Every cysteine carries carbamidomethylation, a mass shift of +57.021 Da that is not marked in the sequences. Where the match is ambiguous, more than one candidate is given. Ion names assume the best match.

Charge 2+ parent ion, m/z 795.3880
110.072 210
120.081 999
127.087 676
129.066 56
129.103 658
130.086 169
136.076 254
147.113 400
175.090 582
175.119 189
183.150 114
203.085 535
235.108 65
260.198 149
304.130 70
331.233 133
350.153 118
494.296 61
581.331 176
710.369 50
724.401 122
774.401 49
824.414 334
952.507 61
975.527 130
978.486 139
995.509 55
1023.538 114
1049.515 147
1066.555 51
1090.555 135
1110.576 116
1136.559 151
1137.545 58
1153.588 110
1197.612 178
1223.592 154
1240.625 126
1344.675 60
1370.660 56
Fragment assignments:
120.081	immonium F
129.103	y1-H2O
130.086	y1-NH3
136.076	immonium Y
147.113	y1
175.090	a2
203.085	b2
235.108	int FS
260.198	y2
331.233	y3
350.153	b3
494.296	y4
581.331	y5
710.369	y6
824.414	y7
978.486	y8-NH3
995.509	y8
1049.515	y9-NH3
1066.555	y9
1136.559	y10-NH3
1153.588	y10
1223.592	y11-NH3
1240.625	y11
1370.660	y12-NH3
Ranking:
#1 AMFSSAK[Carbamyl]NESYALK, 90%
Monoisotopic mass: 1588.7555 Da; Mass error: +3.7 ppm; Bond coverage: 12 of 13; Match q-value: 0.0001; Protein match: ADP/ATP translocase (DPMN_023716, A0A9D4RBM8); Location: 104-117; Measured neutral mass: 1588.761 Da

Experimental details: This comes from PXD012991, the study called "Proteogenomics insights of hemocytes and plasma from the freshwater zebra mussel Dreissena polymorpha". The sample under study is from Dreissena polymorpha. Digestion: trypsin. Data acquired on Q Exactive.